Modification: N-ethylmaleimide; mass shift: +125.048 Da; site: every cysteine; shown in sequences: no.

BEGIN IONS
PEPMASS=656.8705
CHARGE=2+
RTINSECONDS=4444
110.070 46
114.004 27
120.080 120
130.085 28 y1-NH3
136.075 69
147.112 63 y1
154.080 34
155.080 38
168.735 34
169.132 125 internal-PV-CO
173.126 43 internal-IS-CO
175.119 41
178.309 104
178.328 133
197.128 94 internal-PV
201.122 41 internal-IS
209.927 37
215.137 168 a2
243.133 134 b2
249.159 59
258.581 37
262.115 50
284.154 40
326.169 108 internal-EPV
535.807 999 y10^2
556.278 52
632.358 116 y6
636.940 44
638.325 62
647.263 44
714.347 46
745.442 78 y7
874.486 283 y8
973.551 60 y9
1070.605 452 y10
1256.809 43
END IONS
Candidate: LEPVEISLLGDK, 99%
Molecular formula: C59H101N13O20; Monoisotopic mass: 1311.7286 Da; Explained intensity: 71%; Bond coverage: 6 of 11; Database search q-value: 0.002; Measured neutral mass: 1311.726 Da

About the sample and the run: Species in the dataset: Yarrowia lipolytica and Rhodotorula toruloides. Sample conditions: strain: IFO0880; material: cells; method: label-free data-dependent acquisition, Orbitrap Fusion Lumos. The protease used was trypsin. Fragmentation = HCD.